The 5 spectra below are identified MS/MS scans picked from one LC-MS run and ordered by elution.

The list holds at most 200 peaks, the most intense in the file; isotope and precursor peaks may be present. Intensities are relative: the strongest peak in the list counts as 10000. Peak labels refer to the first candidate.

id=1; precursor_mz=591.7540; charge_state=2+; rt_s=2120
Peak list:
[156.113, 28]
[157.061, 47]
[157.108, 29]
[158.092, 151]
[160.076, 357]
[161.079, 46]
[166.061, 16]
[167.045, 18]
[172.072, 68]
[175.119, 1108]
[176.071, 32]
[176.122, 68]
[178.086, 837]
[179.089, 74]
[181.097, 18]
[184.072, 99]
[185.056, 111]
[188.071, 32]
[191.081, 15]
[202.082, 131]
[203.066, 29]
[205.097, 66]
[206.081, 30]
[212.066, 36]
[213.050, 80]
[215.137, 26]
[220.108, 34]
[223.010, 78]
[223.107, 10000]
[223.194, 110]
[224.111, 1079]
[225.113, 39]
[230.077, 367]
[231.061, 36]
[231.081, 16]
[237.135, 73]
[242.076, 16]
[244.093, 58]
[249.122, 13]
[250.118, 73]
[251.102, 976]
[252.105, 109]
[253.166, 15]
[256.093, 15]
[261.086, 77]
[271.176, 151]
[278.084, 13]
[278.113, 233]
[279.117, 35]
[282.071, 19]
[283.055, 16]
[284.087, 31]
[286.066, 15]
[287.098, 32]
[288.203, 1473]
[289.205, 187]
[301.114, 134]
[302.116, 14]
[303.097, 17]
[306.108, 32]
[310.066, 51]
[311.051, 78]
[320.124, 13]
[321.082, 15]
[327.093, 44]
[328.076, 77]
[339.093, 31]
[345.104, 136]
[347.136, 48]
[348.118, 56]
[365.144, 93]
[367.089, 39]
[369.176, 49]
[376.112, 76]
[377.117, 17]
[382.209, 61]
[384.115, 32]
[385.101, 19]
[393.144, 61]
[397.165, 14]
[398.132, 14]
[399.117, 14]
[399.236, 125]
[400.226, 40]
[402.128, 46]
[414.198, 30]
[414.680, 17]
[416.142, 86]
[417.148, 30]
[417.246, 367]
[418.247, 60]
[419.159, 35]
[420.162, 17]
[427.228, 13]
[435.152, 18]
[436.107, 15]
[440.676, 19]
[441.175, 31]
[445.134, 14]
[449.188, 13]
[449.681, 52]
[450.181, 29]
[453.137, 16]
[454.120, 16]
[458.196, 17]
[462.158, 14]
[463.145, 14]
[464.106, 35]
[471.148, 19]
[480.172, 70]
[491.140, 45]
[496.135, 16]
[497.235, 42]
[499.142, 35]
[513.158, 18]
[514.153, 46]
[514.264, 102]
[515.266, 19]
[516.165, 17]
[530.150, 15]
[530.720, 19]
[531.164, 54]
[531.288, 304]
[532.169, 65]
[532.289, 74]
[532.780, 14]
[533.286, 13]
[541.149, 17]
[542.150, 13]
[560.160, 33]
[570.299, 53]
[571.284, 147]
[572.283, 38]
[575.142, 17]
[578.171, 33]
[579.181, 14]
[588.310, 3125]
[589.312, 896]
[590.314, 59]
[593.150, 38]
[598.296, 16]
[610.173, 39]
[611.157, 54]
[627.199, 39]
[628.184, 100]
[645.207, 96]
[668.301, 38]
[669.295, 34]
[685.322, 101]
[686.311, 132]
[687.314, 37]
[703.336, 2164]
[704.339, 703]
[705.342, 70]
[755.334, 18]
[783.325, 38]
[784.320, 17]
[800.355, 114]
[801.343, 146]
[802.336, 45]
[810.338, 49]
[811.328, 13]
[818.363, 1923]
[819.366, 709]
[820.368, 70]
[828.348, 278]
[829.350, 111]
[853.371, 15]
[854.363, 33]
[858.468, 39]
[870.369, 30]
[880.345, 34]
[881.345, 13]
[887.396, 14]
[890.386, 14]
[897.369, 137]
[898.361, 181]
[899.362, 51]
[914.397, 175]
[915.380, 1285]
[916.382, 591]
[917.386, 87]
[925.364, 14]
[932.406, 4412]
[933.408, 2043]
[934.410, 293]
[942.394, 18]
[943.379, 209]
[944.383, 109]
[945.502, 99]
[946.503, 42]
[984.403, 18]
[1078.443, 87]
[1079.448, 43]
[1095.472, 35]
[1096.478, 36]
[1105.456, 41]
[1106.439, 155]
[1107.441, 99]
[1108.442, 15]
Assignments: 175.119 = y1 | 288.203 = y2 | 417.246 = y3 | 531.288 = y4 | 588.310 = y5 | 703.336 = y6 | 818.363 = y7 | 932.406 = y8 | 1095.472 = y9 | 251.102 = b2 | 365.144 = b3 | 480.172 = b4 | 157.108 = y1-H2O | 158.092 = y1-NH3 | 271.176 = y2-NH3 | 399.236 = y3-H2O | 514.264 = y4-NH3 | 570.299 = y5-H2O | 571.284 = y5-NH3 | 685.322 = y6-H2O | 686.311 = y6-NH3 | 800.355 = y7-H2O | 801.343 = y7-NH3 | 914.397 = y8-H2O | 915.380 = y8-NH3 | 458.196 = y8-NH3^2 | 1078.443 = y9-NH3 | 347.136 = b3-H2O | 348.118 = b3-NH3 | 462.158 = b4-H2O | 463.145 = b4-NH3 | 578.171 = b5-NH3 | 223.107 = a2 | 172.072 = internal-GN | 202.082 = internal-ND-CO | 203.066 = internal-DD-CO | 230.077 = internal-ND | 231.061 = internal-DD | 244.093 = internal-NE | 250.118 = internal-YN-CO | 278.113 = internal-YN | 287.098 = internal-DGN | 301.114 = internal-GNE | 345.104 = internal-NDD | 402.128 = internal-NDDG | 414.198 = internal-GNEI | 416.142 = internal-DGNE | 176.122 = y1+i | 224.111 = a2+i | 225.113 = a2+2i | 231.081 = internal-ND+i | 252.105 = b2+i | 279.117 = internal-YN+i | 289.205 = y2+i | 302.116 = internal-GNE+i | 417.148 = internal-DGNE+i | 418.247 = y3+i | 515.266 = y4-NH3+i | 532.289 = y4+i | 572.283 = y5-NH3+i | 589.312 = y5+i | 590.314 = y5+2i | 687.314 = y6-NH3+i | 704.339 = y6+i | 705.342 = y6+2i | 819.366 = y7+i | 820.368 = y7+2i | 916.382 = y8-NH3+i | 917.386 = y8-NH3+2i | 933.408 = y8+i | 934.410 = y8+2i | 1079.448 = y9-NH3+i | 1096.478 = y9+i
Interpretation: SYNDDGNEIR - very high
Monoisotopic mass: 1181.4949 Da
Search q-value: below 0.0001
Organism: Pseudomonas aeruginosa

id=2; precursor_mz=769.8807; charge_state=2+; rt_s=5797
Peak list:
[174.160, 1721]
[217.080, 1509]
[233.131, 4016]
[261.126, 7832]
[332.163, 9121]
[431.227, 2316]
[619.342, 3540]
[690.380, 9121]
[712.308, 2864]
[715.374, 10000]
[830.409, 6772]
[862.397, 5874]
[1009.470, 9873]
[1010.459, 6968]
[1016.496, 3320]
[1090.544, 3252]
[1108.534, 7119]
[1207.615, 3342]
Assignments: 862.397 = y8 | 1009.470 = y9 | 1108.534 = y10 | 261.126 = b2 | 332.163 = b3 | 431.227 = b4 | 233.131 = a2 | 217.080 = internal-SE
Interpretation: M(ox)IAVVFGTNSEQAR - high
Monoisotopic mass: 1537.7559 Da
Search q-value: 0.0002
Organism: Pseudomonas aeruginosa

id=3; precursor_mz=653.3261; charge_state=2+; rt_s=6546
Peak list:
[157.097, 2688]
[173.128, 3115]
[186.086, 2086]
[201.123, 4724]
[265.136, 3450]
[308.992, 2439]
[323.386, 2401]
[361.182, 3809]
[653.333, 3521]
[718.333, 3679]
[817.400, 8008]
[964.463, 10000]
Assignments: 361.182 = y3 | 718.333 = y6 | 817.400 = y7 | 964.463 = y8 | 157.097 = b2 | 186.086 = internal-GQ
Interpretation: GVGQFVLEDEGR - high
Monoisotopic mass: 1304.6361 Da
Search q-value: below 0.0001
Organism: Pseudomonas aeruginosa

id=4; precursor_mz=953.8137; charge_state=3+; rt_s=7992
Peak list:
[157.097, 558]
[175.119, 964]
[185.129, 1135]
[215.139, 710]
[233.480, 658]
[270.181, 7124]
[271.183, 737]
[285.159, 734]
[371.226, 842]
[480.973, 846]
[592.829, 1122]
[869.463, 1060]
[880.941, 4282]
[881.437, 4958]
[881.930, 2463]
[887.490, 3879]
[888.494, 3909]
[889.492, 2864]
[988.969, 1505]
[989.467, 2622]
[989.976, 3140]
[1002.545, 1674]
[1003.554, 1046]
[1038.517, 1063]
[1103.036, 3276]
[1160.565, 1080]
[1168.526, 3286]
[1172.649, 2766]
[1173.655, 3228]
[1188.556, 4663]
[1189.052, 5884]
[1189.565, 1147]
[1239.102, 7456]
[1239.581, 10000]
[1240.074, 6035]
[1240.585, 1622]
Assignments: 175.119 = y1 | 880.941 = y16^2 | 988.969 = y18^2 | 1038.517 = y19^2 | 1188.556 = y22^2 | 1239.102 = y23^2 | 157.097 = b2 | 270.181 = b3 | 271.183 = b3+i | 881.437 = y16^2+i | 989.467 = y18^2+i | 989.976 = y18^2+2i | 1189.052 = y22^2+i
Interpretation: GVIITGDQVTDASASFDENGRPQVNIR - high
Monoisotopic mass: 2858.4159 Da
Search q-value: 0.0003
Organism: Pseudomonas aeruginosa

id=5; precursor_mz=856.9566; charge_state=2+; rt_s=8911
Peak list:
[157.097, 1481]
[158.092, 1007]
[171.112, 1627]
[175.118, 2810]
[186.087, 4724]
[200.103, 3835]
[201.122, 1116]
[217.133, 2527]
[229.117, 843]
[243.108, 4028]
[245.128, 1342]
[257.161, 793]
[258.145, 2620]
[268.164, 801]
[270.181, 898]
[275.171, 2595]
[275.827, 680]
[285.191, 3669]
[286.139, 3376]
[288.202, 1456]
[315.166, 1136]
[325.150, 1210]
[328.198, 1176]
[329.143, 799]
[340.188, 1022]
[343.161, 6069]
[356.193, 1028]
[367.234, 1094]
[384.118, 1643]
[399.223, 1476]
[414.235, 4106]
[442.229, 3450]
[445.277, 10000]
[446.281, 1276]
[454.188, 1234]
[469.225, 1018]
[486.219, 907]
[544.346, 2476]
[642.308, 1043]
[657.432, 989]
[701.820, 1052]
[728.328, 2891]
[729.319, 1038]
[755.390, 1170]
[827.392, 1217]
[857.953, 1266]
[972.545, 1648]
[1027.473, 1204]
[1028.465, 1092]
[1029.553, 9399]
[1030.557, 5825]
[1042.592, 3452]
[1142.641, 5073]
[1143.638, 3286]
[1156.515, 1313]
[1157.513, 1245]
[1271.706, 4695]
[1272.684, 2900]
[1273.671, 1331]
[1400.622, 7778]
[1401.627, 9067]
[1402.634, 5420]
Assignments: 275.171 = y2 | 445.277 = y4 | 544.346 = y5 | 657.432 = y6 | 972.545 = y9 | 1029.553 = y10 | 1142.641 = y11 | 286.139 = b3 | 343.161 = b4 | 442.229 = b5 | 257.161 = y2-H2O | 325.150 = b4-H2O | 258.145 = a3 | 315.166 = a4 | 414.235 = a5 | 270.181 = internal-LGV | 399.223 = internal-LGVE | 446.281 = y4+i | 1030.557 = y10+i | 1143.638 = y11+i
Interpretation: GDLGVEIGDAELVGIQK - very high
Monoisotopic mass: 1711.8992 Da
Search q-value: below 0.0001
Organism: Pseudomonas aeruginosa

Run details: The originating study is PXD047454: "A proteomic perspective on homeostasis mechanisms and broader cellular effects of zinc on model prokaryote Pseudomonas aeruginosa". Organism: Pseudomonas aeruginosa PAO1. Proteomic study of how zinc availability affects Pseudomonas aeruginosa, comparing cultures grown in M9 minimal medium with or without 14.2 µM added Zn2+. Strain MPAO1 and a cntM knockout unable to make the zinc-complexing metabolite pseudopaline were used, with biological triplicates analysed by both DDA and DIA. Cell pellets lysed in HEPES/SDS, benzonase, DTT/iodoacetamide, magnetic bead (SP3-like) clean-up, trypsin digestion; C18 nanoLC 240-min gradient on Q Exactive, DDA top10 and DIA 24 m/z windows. Sample details: material: cells; medium: M9 minimal medium; time: 16 h (mid-log phase). The proteins underwent trypsin digestion. Measured on Q Exactive.